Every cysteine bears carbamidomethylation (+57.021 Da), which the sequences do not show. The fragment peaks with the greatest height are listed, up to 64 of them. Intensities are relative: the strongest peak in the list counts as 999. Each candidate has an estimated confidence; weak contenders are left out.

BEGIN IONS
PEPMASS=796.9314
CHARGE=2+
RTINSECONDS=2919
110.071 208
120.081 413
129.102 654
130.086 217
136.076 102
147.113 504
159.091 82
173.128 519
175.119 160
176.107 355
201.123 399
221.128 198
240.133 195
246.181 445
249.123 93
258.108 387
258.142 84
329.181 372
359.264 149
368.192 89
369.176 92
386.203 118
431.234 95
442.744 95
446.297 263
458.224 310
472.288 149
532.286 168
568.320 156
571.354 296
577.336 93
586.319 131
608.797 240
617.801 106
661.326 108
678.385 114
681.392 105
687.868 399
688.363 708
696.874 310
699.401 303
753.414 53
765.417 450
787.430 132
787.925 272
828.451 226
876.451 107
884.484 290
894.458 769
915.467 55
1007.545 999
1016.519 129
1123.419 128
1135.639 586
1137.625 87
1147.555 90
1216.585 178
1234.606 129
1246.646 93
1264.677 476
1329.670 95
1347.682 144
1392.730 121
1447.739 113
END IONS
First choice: SLQEKLESTMSLVK (99%)
Modified residues: none; Molecular formula: C68H121N17O24S; Share of listed intensity explained: 78%; Backbone bonds with an ion: 13 of 13; Source protein: Inositol 1,4,5-trisphosphate-gated calcium channel ITPR2 (ITPR2, Q14571); Organism: Homo sapiens; Neutral mass: 1591.848 Da; Order taken from the database: none
Identified fragments:
129.102 y1-18
130.086 y1-17
147.113 y1
173.128 a2
201.123 b2
240.133 int(EK-18)
246.181 y2
258.108 int(QE)
258.142 int(EK)
329.181 b3
359.264 y3
368.192 int(QEK-18)
386.203 int(QEK)
431.234 int(MSLV)
446.297 y4
458.224 b4
568.320 y10^2
577.336 y5
586.319 b5
608.797 b11-18^2
617.801 b11^2
678.385 y6
681.392 b6-18
687.868 y12-18^2
688.363 y12-17^2
696.874 y12^2
699.401 b6
753.414 y13^2
765.417 y7
787.925 precursor-18^2
828.451 b7
876.451 y8-18
894.458 y8
1007.545 y9
1016.519 b9
1135.639 y10
1147.555 b10
1216.585 b11-18
1234.606 b11
1264.677 y11
1329.670 b12-18
1347.682 b12
1392.730 y12

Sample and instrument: Species: Homo sapiens. The protease used was trypsin. MS/MS fragmentation: HCD.